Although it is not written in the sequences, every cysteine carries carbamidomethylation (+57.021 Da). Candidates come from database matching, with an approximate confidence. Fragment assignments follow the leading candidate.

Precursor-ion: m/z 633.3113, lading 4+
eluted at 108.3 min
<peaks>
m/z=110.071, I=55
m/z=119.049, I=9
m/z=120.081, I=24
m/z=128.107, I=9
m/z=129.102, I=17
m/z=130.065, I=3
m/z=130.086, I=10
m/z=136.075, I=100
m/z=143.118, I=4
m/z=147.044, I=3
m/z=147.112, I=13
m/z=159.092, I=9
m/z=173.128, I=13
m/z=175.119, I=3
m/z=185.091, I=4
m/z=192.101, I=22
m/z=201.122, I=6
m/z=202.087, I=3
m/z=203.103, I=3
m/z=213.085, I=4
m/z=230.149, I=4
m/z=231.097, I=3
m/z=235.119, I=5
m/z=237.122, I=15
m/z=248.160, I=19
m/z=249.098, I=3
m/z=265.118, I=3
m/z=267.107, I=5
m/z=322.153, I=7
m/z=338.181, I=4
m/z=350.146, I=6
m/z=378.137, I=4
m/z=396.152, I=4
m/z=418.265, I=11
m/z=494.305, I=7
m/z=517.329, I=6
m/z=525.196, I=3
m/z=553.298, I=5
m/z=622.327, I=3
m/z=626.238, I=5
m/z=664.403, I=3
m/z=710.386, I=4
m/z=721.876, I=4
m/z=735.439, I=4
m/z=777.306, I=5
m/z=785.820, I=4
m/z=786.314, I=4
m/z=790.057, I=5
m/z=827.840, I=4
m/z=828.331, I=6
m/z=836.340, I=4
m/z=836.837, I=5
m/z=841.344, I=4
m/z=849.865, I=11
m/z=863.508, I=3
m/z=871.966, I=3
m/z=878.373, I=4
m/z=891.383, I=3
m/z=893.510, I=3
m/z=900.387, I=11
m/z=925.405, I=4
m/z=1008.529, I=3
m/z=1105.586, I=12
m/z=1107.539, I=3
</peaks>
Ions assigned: 147.112 y1 +K, 248.160 y2 +T, 418.265 y4 +GI, 265.118 b2 +YT, 891.383 b15^2, 129.102 y1-H2O, 130.086 y1-NH3, 230.149 y2-H2O, 201.122 y4-NH3^2, 237.122 a2, 185.091 internal PD-CO, 203.103 internal TE-CO, 213.085 internal PD, 231.097 internal TE, 235.119 internal HP, 249.098 internal EH-H2O, 267.107 internal EH, 338.181 internal SLH, 350.146 internal HPD, 378.137 internal EEH-H2O, 396.152 internal EEH, 525.196 internal EEHE, 110.071 immonium H, 120.081 immonium F, 136.075 immonium Y, 159.092 immonium W
Top hit: YTEEHEWVSLHPDGTAFIGITK (0.60)

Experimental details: Digestion enzyme: trypsin. How were the spectra acquired? On Q Exactive, using HCD.